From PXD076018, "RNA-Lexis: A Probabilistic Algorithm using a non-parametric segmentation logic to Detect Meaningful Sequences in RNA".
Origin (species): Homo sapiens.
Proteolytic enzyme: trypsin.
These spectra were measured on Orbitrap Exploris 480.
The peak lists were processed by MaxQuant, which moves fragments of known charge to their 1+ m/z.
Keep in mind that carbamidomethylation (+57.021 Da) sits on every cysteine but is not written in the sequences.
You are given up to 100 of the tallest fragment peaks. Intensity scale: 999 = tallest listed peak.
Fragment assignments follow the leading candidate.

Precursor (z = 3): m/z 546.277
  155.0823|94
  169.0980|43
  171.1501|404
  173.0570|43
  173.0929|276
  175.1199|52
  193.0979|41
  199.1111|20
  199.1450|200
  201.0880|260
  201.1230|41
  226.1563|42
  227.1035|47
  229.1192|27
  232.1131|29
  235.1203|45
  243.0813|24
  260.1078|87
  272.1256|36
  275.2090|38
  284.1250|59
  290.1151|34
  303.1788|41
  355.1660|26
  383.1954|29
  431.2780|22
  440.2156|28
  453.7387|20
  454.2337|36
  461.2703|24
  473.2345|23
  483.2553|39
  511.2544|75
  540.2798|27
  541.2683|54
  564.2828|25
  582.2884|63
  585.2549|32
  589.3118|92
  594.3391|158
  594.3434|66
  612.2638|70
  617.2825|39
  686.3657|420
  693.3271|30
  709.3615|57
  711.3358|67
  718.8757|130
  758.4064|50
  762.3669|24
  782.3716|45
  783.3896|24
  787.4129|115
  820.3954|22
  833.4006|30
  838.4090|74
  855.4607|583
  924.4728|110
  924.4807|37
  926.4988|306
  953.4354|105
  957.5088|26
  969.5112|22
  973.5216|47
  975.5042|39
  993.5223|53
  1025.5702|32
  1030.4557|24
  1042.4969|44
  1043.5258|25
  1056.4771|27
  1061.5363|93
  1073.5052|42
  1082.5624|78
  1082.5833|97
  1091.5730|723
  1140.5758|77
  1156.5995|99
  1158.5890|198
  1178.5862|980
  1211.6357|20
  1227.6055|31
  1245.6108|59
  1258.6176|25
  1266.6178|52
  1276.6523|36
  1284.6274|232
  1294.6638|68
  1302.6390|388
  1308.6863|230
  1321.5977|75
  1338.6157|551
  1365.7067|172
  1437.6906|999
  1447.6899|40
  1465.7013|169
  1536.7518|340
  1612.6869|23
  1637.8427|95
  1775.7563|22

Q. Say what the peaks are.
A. y2 = 275.2090 | y4 = 461.2703 | y7 = 758.4064 | y8 = 855.4607 | y9 = 926.4988 | y10 = 1025.5702 | y11 = 1082.5833 | y12 = 1211.6357 | y13 = 1308.6863 | y14 = 1365.7067 | y15++ = 718.8757 | b2 = 201.0880 | b3 = 272.1256 | b7 = 612.2638 | b8 = 711.3358 | b9 = 782.3716 | b8-H2O = 693.3271 | a2 = 173.0929 | parent-H2O+++ = 540.2798 | internal-GPE = 284.1250 | internal-EAGP = 355.1660 | internal-PEGV = 383.1954 | internal-PEGVA = 454.2337 | internal-PEGEK = 541.2683

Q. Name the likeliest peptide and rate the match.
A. AEAGPEGVAPAPEGEKK [confident, 99%]

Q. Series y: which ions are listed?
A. y2, y4, y7, y8, y9, y10, y11, y12, y13, y14 and y15.

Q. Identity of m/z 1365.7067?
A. The peak at m/z 1365.7067 is the ion y14, which here means the last 14 residues (GPEGVAPAPEGEKK), charge 1+.

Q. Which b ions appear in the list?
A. b2, b3, b7, b8 and b9.